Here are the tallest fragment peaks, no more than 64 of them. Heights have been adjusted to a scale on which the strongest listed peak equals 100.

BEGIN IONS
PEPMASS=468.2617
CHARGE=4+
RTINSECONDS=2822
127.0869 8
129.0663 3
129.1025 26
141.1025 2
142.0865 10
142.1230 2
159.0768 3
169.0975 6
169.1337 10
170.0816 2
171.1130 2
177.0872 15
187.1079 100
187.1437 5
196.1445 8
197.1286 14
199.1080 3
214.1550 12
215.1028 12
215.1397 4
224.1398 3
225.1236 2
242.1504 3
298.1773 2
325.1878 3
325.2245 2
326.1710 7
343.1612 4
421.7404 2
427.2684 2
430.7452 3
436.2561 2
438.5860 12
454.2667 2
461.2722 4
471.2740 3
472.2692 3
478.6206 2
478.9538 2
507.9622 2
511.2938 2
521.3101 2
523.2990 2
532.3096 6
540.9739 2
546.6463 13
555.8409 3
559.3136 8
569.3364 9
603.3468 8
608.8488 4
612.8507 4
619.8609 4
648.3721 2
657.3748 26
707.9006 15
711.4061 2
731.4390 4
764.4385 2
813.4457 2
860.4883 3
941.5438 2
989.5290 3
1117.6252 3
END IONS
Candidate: DVQITPVKEEKAAKGVSA
Est. probability: 99%
Theoretical neutral mass: 1869.0207 Da | Error: -1.6 ppm | Bonds covered: 13 of 17 | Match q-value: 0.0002 | Protein: Small ribosomal subunit protein mS26 (LOC113502144, A0A7E5WF71) | Position in protein: 197-214 | Taxon: Trichoplusia ni | Observed mass: 1869.018 Da | Residues whose order the peaks leave open: D1-V2, K14-V16, S17-A18
Explained peaks: 187.1079: a2, 657.3748: y13++, 177.0872: y2, 707.9006: y14++, 197.1286: internal PV, 438.5860: y13+++, 214.1550: internal QI-CO, 215.1028: b2, 169.1337: internal PV-CO, 559.3136: y11++, 603.3468: y7, 532.3096: y6, 187.1437: internal IT-CO, 608.8488: y12++, 461.2722: y5, 731.4390: y8, 343.1612: b3, 215.1397: internal IT, 1117.6252: y11, 989.5290: y10, 242.1504: internal QI, 199.1080: internal TP, 159.0768: y2-H2O, 860.4883: y9, 430.7452: y9++, 472.2692: y14+++, 454.2667: internal PVKE, 648.3721: y13-H2O++, 421.7404: y9-H2O++, 171.1130: internal TP-CO, 298.1773: internal TPV, 325.2245: internal PVK, 711.4061: internal PVKEEK, 764.4385: y15++

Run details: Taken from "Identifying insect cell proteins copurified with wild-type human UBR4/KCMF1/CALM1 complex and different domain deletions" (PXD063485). The biological material was derived from Trichoplusia ni. Sample details: strain: High Five cells; material: purified recombinant human UBR4/KCMF1/CALM1 complex with copurified insect proteins; extract: HisTrap affinity and size-exclusion purification. Cleavage enzyme: Asp-N. Instrument: Orbitrap Exploris 480 (fragmentation by HCD).